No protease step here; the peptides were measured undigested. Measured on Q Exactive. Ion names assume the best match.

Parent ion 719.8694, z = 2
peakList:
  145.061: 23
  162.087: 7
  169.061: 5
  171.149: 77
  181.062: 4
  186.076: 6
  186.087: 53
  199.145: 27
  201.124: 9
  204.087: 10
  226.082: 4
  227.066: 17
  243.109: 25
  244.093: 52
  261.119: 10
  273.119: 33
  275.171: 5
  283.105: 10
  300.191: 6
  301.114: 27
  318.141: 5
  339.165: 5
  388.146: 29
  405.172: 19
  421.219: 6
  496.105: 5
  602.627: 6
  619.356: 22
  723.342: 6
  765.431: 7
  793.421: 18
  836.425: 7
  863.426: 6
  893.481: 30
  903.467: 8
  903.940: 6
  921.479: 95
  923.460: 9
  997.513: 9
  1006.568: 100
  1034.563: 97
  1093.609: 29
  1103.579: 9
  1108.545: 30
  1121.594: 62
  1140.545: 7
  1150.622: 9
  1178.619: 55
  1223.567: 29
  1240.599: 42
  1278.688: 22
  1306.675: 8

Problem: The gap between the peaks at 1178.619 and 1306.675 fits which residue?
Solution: Between the peaks lies a gap of 128.056, matching glutamine (Q), for which the residue mass is 128.059.

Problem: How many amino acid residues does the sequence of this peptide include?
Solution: Peptide length = 13 residues.

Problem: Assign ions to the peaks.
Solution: y2 261.12, y3 318.14, y4 405.17, y11 1240.60, b2 199.15, b3 300.19, b5 619.36, b7 793.42, b8 921.48, b9 1034.56, b10 1121.59, b11 1178.62, b12 1306.68, y2-H2O 243.11, y2-NH3 244.09, y3-NH3 301.11, y4-NH3 388.15, y11-NH3 1223.57, b8-H2O 903.47, b10-H2O 1103.58, a2 171.15, a7 765.43, a8 893.48, a9 1006.57, a11 1150.62, a12 1278.69, internal SG 145.06, internal GQ 186.09, internal VT 201.12, internal SGQ 273.12, internal TYR 421.22

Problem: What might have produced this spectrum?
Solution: VVTYRSSQISGQN - 0.99

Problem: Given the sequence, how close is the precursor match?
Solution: The m/z should be 719.8679 in theory, so the error is +2.1 ppm.